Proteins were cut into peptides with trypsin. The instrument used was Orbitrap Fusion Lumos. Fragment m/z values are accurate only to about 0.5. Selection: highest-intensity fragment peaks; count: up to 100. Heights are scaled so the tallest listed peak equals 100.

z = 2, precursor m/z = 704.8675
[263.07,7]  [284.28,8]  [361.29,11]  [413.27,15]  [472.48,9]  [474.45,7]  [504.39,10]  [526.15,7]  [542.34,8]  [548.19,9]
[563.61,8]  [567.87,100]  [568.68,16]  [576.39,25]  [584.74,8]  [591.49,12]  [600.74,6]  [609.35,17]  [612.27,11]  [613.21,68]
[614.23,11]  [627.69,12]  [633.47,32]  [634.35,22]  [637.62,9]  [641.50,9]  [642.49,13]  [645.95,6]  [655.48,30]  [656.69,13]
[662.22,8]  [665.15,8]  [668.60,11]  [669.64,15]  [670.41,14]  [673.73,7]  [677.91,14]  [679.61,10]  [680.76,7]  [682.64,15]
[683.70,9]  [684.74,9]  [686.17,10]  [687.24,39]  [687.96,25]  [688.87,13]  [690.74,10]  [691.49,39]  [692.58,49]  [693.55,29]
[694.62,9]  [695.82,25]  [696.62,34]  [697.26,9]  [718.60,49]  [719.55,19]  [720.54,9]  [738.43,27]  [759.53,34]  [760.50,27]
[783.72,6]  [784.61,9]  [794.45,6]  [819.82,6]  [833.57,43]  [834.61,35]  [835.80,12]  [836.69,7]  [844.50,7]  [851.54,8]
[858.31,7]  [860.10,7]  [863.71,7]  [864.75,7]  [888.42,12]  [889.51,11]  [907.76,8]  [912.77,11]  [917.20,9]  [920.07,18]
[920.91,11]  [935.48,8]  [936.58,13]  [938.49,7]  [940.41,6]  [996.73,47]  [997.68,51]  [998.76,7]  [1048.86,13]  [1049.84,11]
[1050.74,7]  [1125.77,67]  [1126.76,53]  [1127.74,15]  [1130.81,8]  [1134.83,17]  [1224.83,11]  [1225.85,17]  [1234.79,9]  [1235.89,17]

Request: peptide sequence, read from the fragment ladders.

Taking the precursor at m/z 704.8675 with its charge of 2+, we get a neutral mass of 1407.720 Da.

Series: y; read from: C-terminus; start: water plus a proton (19.018):
y2 361.29: +342.27 = a gap, perhaps R + W
y3 474.45: +113.16 = L/I
y5 718.60: +244.15 = a gap, perhaps D + E, or F + P, or L/I + M, or M(+15.99) + P
y6 833.57: +114.97 = D
y7 996.73: +163.16 = Y
y8 1125.77: +129.04 = E
y9 1224.83: +99.06 = V
Subtract the last y ion from the whole peptide (MH+): 183.90 = a gap, perhaps A + L/I, or P + S

b ladder as read from the N-terminus, with a proton (1.007) as the base:
b 284.28: +283.27 = a gap, perhaps P + W
b 413.27: +128.99 = E
b 576.39: +163.12 = Y
b 691.49: +115.10 = D
b 935.48: +243.99 = a gap, perhaps D + E, or F + P, or L/I + M, or M(+15.99) + P
b 1048.86: +113.38 = L/I
b 1234.79: +185.93 = W
End of the b ladder to MH+ - H2O: 155.93 = R

What the steps support is [183.90 Da]VEYD[243.99 Da]LWR; they leave the rest open. L = Leu or Ile.

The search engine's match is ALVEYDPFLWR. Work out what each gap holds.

AL weighs 184.121, for the gap of 183.90.
PF weighs 244.121, for the gap of 243.99.
Calculated mass 1407.719 Da; observed 1407.720 Da.

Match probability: 99%
Assigned peaks: 361.29 = y2, 474.45 = y3, 718.60 = y5, 833.57 = y6, 996.73 = y7, 1125.77 = y8, 563.61 = y8++, 1224.83 = y9, 613.21 = y9++, 669.64 = y10++, 284.28 = b3, 413.27 = b4, 576.39 = b5, 691.49 = b6, 935.48 = b8, 1048.86 = b9, 1234.79 = b10, 719.55 = y5 M+1, 1049.84 = b9 M+1, 1126.76 = y8 M+1